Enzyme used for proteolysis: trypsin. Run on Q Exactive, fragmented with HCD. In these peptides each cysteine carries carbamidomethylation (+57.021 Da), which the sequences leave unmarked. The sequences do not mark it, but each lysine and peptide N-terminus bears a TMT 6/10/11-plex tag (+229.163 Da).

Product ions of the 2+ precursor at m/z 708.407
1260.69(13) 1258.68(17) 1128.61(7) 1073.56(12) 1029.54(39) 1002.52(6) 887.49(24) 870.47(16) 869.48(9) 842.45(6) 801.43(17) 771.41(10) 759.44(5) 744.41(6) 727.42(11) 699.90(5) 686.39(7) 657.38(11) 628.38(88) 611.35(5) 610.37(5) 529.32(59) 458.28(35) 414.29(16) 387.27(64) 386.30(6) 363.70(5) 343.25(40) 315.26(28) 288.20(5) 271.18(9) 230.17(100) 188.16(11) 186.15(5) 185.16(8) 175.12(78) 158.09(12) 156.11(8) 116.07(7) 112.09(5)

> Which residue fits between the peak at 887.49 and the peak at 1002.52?
Gap: 115.03 | Match: aspartate (D) | Residue mass: 115.03

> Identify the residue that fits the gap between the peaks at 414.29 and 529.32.
The interval measures 115.03 and matches aspartate (D), residue mass 115.03.

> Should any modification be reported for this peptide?
No, none to report.

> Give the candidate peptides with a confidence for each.
LADQSGLDVIR (very high)

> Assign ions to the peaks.
112.09: imm R-NH3
158.09: y1-NH3
175.12: y1
230.17: intact tag
271.18: y2-NH3
288.20: y2
315.26: a1
343.25: b1
386.30: a2
387.27: y3
414.29: b2
529.32: b3
657.38: b4
699.90: precursor-NH3^2
744.41: b5
759.44: y7
801.43: b6
869.48: y8-H2O
870.47: y8-NH3
887.49: y8
1002.52: y9
1029.54: b8
1073.56: y10
1128.61: b9

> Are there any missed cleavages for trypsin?
Zero missed sites.

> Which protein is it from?
Large ribosomal subunit protein mL43 (Mrpl43, Q99N89), residues 104 to 114.